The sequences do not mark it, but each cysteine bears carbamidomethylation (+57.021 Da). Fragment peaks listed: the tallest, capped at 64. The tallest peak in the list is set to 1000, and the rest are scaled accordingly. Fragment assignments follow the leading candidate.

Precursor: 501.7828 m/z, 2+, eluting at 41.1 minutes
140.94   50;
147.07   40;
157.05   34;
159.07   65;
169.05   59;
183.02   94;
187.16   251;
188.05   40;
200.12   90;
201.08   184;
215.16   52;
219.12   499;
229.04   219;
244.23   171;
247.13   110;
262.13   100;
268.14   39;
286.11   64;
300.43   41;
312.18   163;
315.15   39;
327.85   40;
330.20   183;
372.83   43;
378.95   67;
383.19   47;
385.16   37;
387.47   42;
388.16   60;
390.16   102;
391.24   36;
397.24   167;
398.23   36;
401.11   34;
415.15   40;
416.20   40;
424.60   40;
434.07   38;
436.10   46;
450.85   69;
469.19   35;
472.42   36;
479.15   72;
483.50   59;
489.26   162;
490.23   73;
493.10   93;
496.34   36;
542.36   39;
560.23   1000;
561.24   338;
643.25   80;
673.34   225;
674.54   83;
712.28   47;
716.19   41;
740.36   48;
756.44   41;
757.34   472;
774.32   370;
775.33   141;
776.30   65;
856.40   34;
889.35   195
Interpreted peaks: 262.13 -> y2 +SR, 390.16 -> y3 +Q, 489.26 -> y4 +V, 560.23 -> y5 +A, 673.34 -> y6 +I, 774.32 -> y7 +T, 889.35 -> y8 +D, 229.04 -> b2 +LD, 330.20 -> b3 +T, 157.05 -> y1-H2O, 756.44 -> y7-H2O, 757.34 -> y7-NH3, 312.18 -> b3-H2O, 201.08 -> a2, 391.24 -> y3 iso1, 561.24 -> y5 iso1, 674.54 -> y6 iso1, 775.33 -> y7 iso1
Candidate: LDTIAVQSR [very strong, 99%]
Formula: C42H75N13O15 | Precursor error: +0.5 ppm | Protein: YbbR-like protein (HMPREF0389_00367, D6GS11) | Residues whose order the peaks leave open: S8-R9

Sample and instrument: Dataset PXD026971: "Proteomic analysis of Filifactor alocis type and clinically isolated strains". The sample analysed here came from Filifactor alocis. Sample details: material: cells; medium: fastidious anaerobe agar; time: 3 days; extract: tryptic digest (PreOmics iST). The peptides result from digestion with trypsin. Recorded with HCD fragmentation (instrument: Orbitrap Fusion). Fragment m/z values are accurate only to about 0.5.